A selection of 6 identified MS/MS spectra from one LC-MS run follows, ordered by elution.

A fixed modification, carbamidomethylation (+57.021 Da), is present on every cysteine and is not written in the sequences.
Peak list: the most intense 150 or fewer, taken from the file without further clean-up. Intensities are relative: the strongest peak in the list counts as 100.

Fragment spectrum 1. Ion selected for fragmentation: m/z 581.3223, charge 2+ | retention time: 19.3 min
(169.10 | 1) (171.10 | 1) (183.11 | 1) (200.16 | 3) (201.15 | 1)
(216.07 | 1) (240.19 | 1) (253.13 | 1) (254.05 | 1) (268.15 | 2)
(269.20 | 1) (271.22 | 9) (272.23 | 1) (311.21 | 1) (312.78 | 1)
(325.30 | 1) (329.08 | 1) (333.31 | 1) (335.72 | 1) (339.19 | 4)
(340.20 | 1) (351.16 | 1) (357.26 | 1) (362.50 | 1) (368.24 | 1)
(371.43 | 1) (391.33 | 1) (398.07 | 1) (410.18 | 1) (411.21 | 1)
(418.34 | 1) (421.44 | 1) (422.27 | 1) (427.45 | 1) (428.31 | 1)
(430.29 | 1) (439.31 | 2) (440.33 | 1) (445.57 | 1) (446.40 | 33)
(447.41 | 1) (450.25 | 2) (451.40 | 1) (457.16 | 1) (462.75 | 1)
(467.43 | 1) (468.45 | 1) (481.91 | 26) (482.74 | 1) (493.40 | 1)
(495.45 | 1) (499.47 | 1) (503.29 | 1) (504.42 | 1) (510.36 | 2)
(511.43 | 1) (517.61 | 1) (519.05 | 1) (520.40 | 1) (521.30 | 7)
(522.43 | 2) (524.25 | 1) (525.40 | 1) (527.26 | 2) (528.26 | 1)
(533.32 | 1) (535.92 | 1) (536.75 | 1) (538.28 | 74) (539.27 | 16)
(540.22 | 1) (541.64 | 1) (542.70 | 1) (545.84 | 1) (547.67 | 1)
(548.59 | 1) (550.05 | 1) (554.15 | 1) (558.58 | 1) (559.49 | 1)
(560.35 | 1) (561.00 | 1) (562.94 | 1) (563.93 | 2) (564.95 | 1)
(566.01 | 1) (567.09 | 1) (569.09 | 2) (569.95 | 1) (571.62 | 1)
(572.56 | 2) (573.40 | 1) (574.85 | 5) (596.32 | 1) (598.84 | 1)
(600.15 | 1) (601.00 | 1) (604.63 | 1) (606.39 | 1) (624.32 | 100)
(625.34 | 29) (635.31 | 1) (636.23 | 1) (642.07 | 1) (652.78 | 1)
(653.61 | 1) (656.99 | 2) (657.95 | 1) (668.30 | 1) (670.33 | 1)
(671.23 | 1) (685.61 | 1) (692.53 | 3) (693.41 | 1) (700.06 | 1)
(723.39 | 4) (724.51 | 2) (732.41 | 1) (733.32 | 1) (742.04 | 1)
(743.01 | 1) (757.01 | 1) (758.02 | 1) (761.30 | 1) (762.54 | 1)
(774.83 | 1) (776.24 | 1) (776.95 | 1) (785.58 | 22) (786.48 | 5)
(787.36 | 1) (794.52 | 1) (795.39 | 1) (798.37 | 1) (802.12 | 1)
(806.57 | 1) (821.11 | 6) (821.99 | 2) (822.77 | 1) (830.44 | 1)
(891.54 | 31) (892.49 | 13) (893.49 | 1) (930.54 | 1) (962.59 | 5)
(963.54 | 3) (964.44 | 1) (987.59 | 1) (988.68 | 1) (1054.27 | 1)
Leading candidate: AQAPAVPPPTGR
Certainty: confident, 99%
Other candidates: none in contention
Interpreted peaks: 527.26 y5, 624.32 y6, 723.39 y7, 891.54 y9, 446.40 y9++, 962.59 y10, 481.91 y10++, 200.16 b2, 271.22 b3, 439.31 b5, 538.28 b6, 521.30 b6-NH3, 572.56 prec-H2O++, 440.33 b5 isotope, 522.43 b6-NH3 isotope, 528.26 y5 isotope, 539.27 b6 isotope, 625.34 y6 isotope, 724.51 y7 isotope, 892.49 y9 isotope, 963.54 y10 isotope

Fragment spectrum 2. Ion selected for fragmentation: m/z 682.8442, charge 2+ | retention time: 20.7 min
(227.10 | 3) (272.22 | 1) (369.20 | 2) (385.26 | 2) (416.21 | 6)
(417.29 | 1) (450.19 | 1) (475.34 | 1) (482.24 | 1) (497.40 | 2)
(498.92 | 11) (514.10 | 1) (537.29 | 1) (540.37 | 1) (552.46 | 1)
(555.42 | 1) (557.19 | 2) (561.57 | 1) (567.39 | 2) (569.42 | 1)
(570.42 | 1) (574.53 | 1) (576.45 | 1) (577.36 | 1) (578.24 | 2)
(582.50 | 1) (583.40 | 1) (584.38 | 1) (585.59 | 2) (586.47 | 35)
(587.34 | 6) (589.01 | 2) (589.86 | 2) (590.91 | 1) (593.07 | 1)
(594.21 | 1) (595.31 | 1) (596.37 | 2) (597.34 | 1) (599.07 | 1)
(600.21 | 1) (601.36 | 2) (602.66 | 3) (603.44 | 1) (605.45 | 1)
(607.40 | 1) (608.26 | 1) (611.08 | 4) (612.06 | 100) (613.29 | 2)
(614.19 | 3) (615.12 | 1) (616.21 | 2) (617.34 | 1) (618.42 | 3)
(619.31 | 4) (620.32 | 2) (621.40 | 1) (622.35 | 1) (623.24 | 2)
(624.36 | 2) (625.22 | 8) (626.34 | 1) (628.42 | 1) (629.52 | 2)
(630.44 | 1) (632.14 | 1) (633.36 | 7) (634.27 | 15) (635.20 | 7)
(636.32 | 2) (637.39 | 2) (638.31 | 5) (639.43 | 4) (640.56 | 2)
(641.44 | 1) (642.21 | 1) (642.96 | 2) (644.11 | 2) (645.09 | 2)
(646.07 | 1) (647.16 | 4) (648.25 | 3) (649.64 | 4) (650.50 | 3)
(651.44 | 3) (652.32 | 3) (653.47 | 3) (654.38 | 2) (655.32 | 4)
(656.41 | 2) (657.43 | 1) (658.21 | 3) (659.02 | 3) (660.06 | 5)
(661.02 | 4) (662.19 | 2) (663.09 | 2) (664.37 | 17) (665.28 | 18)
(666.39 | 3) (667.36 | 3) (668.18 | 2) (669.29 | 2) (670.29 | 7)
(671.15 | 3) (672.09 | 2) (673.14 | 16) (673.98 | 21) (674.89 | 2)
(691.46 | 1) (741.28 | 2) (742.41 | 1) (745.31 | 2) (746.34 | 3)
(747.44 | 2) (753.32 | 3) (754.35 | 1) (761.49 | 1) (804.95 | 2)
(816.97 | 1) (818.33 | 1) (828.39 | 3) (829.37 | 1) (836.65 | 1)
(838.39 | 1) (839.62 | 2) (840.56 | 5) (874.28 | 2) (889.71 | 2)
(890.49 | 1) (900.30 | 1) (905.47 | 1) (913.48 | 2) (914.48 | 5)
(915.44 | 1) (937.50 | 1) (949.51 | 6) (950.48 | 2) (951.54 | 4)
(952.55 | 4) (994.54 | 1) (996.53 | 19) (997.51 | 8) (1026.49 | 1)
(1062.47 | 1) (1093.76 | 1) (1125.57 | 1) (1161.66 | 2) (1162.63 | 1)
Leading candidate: AAPEPASEPVPSGR
Certainty: fairly confident, 90%
Other candidates: none in contention
Interpreted peaks: 416.21 y4, 828.39 y8, 996.53 y10, 498.92 y10++, 369.20 b4, 753.32 b8, 949.51 b10, 612.06 y12++ or y6, 673.98 prec-H2O++, 417.29 y4 isotope, 754.35 b8 isotope, 829.37 y8 isotope, 950.48 b10 isotope, 997.51 y10 isotope

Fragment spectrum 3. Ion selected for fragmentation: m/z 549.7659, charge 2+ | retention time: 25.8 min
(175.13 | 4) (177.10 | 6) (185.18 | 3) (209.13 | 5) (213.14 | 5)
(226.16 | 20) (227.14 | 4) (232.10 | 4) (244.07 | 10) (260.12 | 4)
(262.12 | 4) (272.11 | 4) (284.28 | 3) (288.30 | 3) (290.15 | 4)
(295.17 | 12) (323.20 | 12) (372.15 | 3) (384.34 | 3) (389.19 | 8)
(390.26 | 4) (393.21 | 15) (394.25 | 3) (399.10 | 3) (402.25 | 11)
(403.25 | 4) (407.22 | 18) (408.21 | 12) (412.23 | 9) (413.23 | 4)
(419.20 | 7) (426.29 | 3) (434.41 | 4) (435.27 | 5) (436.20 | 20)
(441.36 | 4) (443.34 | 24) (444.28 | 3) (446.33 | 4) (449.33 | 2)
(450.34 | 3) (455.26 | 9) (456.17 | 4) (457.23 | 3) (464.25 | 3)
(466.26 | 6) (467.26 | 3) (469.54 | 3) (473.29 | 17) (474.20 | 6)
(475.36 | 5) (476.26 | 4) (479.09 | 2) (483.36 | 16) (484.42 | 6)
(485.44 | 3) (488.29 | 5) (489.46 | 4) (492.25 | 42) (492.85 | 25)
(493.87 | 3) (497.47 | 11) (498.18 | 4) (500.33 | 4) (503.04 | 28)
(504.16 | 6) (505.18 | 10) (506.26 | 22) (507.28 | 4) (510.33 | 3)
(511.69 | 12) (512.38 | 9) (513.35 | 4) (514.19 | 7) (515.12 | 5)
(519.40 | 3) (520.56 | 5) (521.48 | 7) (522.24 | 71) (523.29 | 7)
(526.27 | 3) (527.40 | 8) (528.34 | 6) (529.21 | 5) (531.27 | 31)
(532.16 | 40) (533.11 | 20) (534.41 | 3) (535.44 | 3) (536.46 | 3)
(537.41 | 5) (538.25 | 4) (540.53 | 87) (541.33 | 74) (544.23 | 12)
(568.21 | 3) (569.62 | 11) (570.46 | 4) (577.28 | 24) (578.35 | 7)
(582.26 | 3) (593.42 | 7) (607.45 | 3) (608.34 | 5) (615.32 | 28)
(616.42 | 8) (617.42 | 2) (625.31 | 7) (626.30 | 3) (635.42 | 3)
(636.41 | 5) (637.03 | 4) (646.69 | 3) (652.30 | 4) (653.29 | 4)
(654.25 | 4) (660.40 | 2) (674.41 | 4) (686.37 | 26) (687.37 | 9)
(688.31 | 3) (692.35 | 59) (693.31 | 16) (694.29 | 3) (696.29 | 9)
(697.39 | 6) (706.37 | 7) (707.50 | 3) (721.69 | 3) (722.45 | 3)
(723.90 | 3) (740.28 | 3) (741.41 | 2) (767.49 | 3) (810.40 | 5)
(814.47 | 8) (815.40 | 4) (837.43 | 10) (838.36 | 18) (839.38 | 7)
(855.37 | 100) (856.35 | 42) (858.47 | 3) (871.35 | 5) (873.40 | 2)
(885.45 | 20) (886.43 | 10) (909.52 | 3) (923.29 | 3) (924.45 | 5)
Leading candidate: DKYDALMSR
Certainty: confident, 99%
Other candidates: none in contention
Interpreted peaks: 175.13 y1, 262.12 y2, 393.21 y3, 506.26 y4, 577.28 y5, 692.35 y6, 855.37 y7, 492.25 y8++, 244.07 b2, 407.22 b3, 522.24 b4, 706.37 b6, 837.43 b7, 924.45 b8, 488.29 y4-H2O, 838.36 y7-NH3, 226.16 b2-H2O, 389.19 b3-H2O, 505.18 b4-NH3, 540.53 prec-H2O++, 394.25 y3 isotope, 507.28 y4 isotope, 523.29 b4 isotope, 578.35 y5 isotope, 693.31 y6 isotope, 707.50 b6 isotope, 839.38 y7-NH3 isotope, 856.35 y7 isotope

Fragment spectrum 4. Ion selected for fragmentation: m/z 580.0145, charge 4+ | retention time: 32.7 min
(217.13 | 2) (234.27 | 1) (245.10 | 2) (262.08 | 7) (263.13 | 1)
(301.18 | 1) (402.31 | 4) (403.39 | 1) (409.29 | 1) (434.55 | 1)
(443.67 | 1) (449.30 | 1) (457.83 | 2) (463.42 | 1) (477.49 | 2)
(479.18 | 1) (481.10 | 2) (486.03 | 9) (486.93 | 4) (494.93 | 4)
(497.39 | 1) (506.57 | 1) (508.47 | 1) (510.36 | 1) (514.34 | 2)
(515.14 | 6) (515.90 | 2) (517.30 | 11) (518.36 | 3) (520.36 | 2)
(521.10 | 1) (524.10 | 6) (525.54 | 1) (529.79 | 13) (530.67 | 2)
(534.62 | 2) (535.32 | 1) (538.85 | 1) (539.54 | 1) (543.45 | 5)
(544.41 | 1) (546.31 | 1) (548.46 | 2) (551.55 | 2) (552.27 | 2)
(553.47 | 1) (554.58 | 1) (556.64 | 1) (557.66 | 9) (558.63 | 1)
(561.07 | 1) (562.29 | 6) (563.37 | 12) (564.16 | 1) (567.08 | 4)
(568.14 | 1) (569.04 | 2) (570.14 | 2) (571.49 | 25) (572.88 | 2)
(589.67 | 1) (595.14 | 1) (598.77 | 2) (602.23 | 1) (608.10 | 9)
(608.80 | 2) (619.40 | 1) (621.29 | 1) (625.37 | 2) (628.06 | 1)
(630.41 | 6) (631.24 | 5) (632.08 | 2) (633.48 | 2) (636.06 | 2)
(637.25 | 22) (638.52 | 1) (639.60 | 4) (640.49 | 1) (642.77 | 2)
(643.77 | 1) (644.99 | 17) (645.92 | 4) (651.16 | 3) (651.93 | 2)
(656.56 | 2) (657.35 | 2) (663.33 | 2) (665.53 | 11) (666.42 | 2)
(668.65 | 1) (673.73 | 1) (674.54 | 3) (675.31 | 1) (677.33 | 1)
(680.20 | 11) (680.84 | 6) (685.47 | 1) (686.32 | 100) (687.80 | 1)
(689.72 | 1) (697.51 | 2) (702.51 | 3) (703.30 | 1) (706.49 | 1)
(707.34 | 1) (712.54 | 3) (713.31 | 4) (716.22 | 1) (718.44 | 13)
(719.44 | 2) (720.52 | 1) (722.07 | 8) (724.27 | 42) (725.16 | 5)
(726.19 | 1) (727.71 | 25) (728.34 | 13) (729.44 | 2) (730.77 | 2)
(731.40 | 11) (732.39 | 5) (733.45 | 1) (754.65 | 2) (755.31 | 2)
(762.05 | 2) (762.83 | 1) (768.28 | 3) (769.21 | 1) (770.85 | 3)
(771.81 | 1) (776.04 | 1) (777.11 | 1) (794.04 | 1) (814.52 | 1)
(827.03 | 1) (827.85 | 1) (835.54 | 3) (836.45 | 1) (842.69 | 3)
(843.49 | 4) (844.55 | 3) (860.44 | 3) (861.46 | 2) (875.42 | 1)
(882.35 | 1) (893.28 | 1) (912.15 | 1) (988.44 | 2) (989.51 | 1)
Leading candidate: FNFSHGSHDYHQETLDNLR
Certainty: confident, 99%
Other candidates: none in contention
Interpreted peaks: 402.31 y3, 517.30 y4, 630.41 y5, 731.40 y6, 860.44 y7, 988.44 y8, 644.99 y10++, 702.51 y11++, 770.85 y12++, 608.10 y15+++, 637.25 y16+++, 686.32 y17+++, 724.27 y18+++, 262.08 b2, 665.53 b11++, 529.79 b13+++, 680.20 y17-H2O+++, 245.10 b2-NH3, 563.37 y9++ or b14+++, 403.39 y3 isotope, 518.36 y4 isotope, 732.39 y6 isotope, 861.46 y7 isotope, 989.51 y8 isotope

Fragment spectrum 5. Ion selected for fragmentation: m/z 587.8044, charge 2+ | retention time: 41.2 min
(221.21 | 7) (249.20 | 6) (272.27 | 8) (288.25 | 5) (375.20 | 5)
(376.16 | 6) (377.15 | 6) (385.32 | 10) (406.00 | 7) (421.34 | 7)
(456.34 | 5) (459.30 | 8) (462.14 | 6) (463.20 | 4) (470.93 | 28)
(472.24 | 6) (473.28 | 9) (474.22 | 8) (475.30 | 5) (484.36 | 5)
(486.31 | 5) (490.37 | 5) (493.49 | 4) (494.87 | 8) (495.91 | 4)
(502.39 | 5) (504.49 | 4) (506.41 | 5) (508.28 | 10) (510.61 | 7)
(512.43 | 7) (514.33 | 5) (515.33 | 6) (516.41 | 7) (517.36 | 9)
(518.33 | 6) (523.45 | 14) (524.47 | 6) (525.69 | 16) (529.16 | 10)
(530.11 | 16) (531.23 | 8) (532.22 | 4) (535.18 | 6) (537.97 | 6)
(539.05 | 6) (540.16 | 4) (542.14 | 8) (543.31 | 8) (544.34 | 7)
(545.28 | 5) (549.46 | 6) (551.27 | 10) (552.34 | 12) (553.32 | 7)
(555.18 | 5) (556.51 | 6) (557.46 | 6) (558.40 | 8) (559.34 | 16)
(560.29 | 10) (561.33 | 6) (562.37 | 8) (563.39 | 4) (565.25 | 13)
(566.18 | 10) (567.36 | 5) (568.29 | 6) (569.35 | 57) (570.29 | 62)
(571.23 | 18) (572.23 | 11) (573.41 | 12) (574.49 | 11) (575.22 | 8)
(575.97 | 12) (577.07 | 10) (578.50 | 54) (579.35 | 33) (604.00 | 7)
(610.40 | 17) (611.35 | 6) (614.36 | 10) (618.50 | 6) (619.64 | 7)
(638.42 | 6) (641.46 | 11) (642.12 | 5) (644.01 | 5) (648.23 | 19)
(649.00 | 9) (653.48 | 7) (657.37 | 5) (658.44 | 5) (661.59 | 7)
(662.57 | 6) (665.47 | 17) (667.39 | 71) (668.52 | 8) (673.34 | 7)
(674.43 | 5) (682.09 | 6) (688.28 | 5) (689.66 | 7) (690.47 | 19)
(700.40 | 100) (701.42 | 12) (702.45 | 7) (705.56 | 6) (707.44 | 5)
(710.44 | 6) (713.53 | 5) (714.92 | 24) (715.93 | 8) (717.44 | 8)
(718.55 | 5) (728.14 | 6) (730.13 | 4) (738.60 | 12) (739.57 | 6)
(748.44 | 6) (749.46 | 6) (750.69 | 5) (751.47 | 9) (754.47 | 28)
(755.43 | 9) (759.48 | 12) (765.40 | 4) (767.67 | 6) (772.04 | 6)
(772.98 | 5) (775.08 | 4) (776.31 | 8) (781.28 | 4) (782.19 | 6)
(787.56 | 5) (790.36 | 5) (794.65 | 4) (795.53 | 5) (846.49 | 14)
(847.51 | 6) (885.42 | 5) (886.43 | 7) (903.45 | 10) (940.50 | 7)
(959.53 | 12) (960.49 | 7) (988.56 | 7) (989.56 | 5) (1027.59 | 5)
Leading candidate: YAWSGPGAIPR
Certainty: confident, 99%
Other candidates: none in contention
Interpreted peaks: 272.27 y2, 385.32 y3, 456.34 y4, 610.40 y6, 667.39 y7, 754.47 y8, 940.50 y9, 470.93 y9++, 508.28 b4, 565.25 b5, 790.36 b8, 903.45 b9, 885.42 b9-H2O, 578.50 prec-H2O++, 611.35 y6 isotope, 668.52 y7 isotope, 755.43 y8 isotope

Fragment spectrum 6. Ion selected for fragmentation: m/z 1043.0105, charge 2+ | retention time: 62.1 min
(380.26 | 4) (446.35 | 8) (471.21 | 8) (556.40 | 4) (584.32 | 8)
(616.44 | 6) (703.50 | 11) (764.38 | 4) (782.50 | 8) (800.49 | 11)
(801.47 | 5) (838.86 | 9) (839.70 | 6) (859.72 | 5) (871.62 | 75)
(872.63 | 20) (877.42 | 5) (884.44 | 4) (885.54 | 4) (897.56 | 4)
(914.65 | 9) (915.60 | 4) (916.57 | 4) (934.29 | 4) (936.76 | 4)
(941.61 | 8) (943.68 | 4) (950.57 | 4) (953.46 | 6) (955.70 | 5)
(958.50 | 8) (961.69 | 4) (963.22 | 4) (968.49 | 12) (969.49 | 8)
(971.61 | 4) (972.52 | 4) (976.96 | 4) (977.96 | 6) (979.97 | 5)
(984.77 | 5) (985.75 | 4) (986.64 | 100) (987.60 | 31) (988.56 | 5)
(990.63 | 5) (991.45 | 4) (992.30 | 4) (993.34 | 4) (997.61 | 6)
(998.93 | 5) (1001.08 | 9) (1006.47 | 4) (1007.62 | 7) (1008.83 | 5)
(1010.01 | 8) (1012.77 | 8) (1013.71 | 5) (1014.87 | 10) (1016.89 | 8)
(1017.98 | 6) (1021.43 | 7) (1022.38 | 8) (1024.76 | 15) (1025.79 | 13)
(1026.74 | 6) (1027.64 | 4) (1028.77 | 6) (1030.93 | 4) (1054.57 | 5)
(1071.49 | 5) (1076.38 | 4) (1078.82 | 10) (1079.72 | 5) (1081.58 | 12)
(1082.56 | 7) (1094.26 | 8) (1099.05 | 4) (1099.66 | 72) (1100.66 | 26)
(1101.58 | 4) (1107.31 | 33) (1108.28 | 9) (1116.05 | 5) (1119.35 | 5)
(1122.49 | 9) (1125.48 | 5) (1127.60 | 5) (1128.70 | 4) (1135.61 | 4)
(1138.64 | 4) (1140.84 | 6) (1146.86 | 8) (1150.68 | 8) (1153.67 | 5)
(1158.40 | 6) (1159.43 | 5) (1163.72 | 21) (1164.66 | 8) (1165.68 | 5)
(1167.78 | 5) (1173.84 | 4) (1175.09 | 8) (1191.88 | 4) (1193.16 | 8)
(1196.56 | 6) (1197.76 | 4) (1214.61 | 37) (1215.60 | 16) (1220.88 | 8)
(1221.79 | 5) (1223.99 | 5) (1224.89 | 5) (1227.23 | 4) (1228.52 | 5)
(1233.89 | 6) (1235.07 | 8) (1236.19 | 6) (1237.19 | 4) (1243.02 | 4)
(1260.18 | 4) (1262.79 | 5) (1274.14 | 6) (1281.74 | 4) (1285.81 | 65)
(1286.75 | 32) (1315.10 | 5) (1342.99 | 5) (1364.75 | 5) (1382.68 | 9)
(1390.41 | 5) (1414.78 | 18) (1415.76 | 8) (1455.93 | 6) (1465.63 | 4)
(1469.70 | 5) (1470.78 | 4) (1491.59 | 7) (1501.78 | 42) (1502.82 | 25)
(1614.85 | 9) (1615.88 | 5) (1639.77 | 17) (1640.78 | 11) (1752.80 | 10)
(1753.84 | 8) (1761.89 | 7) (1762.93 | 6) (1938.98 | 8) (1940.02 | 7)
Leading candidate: YCFISEWLDPASGILWK
Certainty: confident, 99%
Other candidates: none in contention
Interpreted peaks: 446.35 y3, 616.44 y5, 703.50 y6, 871.62 y8, 986.64 y9, 1099.66 y10, 1285.81 y11, 1414.78 y12, 1501.78 y13, 1614.85 y14, 471.21 b3, 584.32 b4, 800.49 b6, 1214.61 b9, 1382.68 b11, 1469.70 b12, 1639.77 b14, 1752.80 b15, 1938.98 b16, 782.50 b6-H2O, 968.49 b7-H2O, 1081.58 b8-H2O, 1196.56 b9-H2O, 1364.75 b11-H2O, 556.40 a4, 958.50 a7, 801.47 b6 isotope, 872.63 y8 isotope, 969.49 b7-H2O isotope, 987.60 y9 isotope, 1082.56 b8-H2O isotope, 1100.66 y10 isotope, 1215.60 b9 isotope, 1286.75 y11 isotope, 1415.76 y12 isotope, 1470.78 b12 isotope, 1502.82 y13 isotope, 1615.88 y14 isotope, 1640.78 b14 isotope, 1753.84 b15 isotope, 1940.02 b16 isotope

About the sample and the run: Biological source: Chlamydomonas reinhardtii. Native lysis (liquid N2 grinding, freeze-thaw, NP40 buffer, sonication) or CelLytic PN nuclear extraction; SEC (BioSep-SEC-s4000) or mixed-bed ion exchange (PolyWAX-PolyWAX-PolyCAT); trypsin digestion (SP3 or in solution); C18 desalting; 75 min topspeed CID LC-MS/MS on Orbitrap Fusion or Fusion Lumos. Experimental condition: run type: fraction series; material: whole cells; fraction: 50. Proteolysis was carried out with trypsin. Fragmentation | CID. Fragment masses are of low resolution, good to about 0.5 m/z.